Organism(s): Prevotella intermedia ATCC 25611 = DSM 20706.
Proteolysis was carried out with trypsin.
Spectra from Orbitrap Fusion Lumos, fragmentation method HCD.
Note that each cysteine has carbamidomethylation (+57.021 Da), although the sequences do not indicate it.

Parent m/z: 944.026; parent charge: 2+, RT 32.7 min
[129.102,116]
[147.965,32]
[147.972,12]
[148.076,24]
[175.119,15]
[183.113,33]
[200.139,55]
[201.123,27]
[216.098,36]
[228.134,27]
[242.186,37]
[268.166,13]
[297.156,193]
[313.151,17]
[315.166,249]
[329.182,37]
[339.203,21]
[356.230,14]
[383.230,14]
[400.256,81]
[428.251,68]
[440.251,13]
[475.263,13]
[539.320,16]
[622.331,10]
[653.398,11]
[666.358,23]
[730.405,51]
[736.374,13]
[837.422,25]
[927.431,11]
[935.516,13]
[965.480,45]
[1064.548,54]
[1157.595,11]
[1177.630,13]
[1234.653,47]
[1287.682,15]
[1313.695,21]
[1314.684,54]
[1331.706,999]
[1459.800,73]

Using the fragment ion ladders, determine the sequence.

Since the precursor at m/z 944.026 has charge 2+, its neutral mass is 1886.037 Da.

y series, reading in from the C-terminus, initial value water plus a proton (19.018):
y1 175.119: +156.101 = R
y 475.263: +300.144 = a stretch that the mass alone does not identify
y 622.331: +147.068 = F
y 736.374: +114.043 = N
y 837.422: +101.048 = T
y 965.480: +128.058 = Q
y 1064.548: +99.068 = V
y 1177.630: +113.082 = L/I
y 1234.653: +57.023 = G
y 1331.706: +97.053 = P
y 1459.800: +128.094 = K
From the last y ion up to MH+: 427.24 = a stretch that the mass alone does not identify

b series, reading in from the N-terminus, initial value a proton (1.007):
b2 201.123: +200.116 = a gap that could be L/I + S, or T + V
b3 315.166: +114.043 = N
b4 428.251: +113.085 = L/I
b6 653.398: +225.147 = a gap that could be K + P

The steps fix <gap 200.116>NLKPGLVQTNF<gap 300.144>R, where a mass stands for residues that they leave open. L is written for L/I.

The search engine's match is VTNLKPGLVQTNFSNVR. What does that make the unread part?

Gap 200.116 -> VT (200.116)
Gap 300.144 -> SNV (300.143)
The whole peptide comes to 1886.037 Da, against 1886.037 measured.

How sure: 0.99
Ion assignments: 175.12 y1; 183.11 b2-H2O; 200.14 internal NL-CO; 201.12 b2; 216.10 internal TN; 228.13 internal NL; 242.19 internal LK; 268.17 internal PGL; 297.16 b3-H2O; 315.17 b3; 329.18 internal TNL; 356.23 internal NLK; 400.26 a4; 428.25 b4; 475.26 y4; 539.32 b5-NH3; 622.33 y5; 653.40 b6; 666.36 y12^2; 730.41 y13^2; 736.37 y6; 837.42 y7; 935.52 p-NH3^2; 965.48 y8; 1064.55 y9; 1177.63 y10; 1234.65 y11; 1313.70 y12-H2O; 1314.68 y12-NH3; 1331.71 y12; 1459.80 y13